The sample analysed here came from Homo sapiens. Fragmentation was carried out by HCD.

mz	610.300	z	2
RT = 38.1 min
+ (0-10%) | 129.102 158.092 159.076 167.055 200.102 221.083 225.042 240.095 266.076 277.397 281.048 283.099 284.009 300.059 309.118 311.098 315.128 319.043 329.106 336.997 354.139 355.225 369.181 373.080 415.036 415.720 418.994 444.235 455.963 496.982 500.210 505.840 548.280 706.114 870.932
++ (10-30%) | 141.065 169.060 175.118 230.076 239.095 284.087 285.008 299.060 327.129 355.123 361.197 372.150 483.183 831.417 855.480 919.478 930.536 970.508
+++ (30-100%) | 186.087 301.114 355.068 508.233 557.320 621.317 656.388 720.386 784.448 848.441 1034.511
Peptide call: ANDAQVLM[+15.9949]WR [secure]
Chemical formula: C52H82N16O16S
Monoisotopic mass: 1218.5815 Da
Intensity explained: 71%
Bond coverage: 8 of 9
Neutral mass: 1218.585 Da
Order not shown by the fragments: A1-N2
Peak labels:
m/z 720.386: y5+
m/z 621.317: y4+
m/z 301.114: b3+
m/z 848.441: y6+
m/z 784.448: y6-CH4SO+
m/z 557.320: y4-CH4SO+
m/z 186.087: b2+
m/z 656.388: y5-CH4SO+
m/z 1034.511: y8+
m/z 508.233: y3+
m/z 919.478: y7+
m/z 361.197: y2+
m/z 355.123: b4-NH3+
m/z 284.087: b3-NH3+
m/z 855.480: y7-CH4SO+
m/z 970.508: y8-CH4SO+
m/z 175.118: y1+
m/z 372.150: b4+
m/z 169.060: b2-NH3+
m/z 483.183: b5-NH3+
m/z 831.417: y6-NH3+
m/z 230.076: ND internal
m/z 444.235: y3-CH4SO+
m/z 200.102: AQ internal
m/z 315.128: DAQ internal
m/z 354.139: b4-H2O+
m/z 158.092: a2+
m/z 500.210: b5+
m/z 283.099: b3-H2O+